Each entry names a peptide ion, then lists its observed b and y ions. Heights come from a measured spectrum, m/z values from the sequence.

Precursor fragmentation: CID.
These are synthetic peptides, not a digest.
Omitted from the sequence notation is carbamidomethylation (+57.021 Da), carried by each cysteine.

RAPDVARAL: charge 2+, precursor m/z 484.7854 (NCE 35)
837.4689 11% b8
812.4625 13% y8
741.4254 18% y7
644.3726 2% y6
610.3307 8% b6
539.2936 12% b5
529.3456 100% y5
440.2252 95% b4
430.2773 3% y4
419.2381 67% b8^2
406.7349 2% y8^2
383.7196 35% b7^2
371.2163 9% y7^2
228.1455 5% b2
203.1390 3% y2

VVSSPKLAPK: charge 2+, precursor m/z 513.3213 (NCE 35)
926.5670 2% y9
879.5298 3% b9
827.4985 100% y8
782.4771 29% b8
740.4665 10% y7
711.4399 5% b7
653.4344 26% y6
598.3559 2% b6
556.3817 2% y5
470.2609 2% b5
463.7871 23% y9^2
440.2686 4% b9^2
428.2867 4% y4
414.2529 51% y8^2
373.2082 1% b4
370.7369 5% y7^2
327.2209 7% y6^2
315.2027 5% y3
286.1761 4% b3
244.1656 18% y2
199.1441 19% b2
147.1128 1% y1

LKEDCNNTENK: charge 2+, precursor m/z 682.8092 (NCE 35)
1218.5055 26% b10
1123.4320 79% y9
1104.4626 22% b9
994.3895 21% y8
975.4200 15% b8
879.3625 32% y7
874.3723 9% b7
719.3318 5% y6
646.2865 19% b5
626.2672 92% y10^2
609.7564 21% b10^2
605.2889 100% y5
552.7349 7% b9^2
486.2558 8% b4
390.1983 8% y3
371.2289 12% b3
261.1557 20% y2
242.1863 4% b2